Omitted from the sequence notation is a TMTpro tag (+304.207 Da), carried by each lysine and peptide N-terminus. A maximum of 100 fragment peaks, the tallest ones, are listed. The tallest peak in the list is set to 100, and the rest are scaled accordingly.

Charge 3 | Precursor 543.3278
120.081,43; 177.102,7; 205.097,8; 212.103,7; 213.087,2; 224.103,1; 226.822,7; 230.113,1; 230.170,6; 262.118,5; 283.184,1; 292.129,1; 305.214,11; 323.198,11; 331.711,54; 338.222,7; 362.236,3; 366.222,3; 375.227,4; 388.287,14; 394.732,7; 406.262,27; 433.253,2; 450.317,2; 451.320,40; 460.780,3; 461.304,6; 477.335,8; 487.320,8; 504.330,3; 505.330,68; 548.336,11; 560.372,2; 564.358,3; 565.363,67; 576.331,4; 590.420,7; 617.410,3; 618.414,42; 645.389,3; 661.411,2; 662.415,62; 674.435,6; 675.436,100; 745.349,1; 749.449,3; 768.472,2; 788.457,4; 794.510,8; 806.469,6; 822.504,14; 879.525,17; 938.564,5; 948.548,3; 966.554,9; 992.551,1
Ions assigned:
120.08  F immonium
177.10  internal GF-CO
205.10  internal GF
212.10  internal PN
262.12  internal GFG
283.18  y2++
292.13  internal FGS
305.21  intact tag
323.20  y3-NH3++
331.71  y3++
366.22  y4-H2O++
375.23  y4++
394.73  y5-H2O++
406.26  b1
451.32  y1
477.34  a2
487.32  b2-H2O
505.33  b2
548.34  y2-NH3
565.36  y2
590.42  a3
618.41  b3
645.39  y3-NH3
662.42  y3
675.44  b4
749.45  y4
788.46  y5-H2O
794.51  a5
806.47  y5
822.50  b5
879.53  b6
938.56  a7
948.55  b7-H2O
966.55  b7
992.55  y7-H2O
Assignment: TVIGFGSPNK
Estimated confidence: 0.99
Mods: only the fixed ones | Formula: C62[13C]14H124N14[15N]4O20 | Monoisotopic mass: 1626.9590 Da | Precursor error: +1.6 ppm | Share of listed intensity explained: 89% | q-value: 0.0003 | Order taken from the database: none

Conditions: Peptides were generated by digestion with trypsin. Recorded on Orbitrap Fusion Lumos.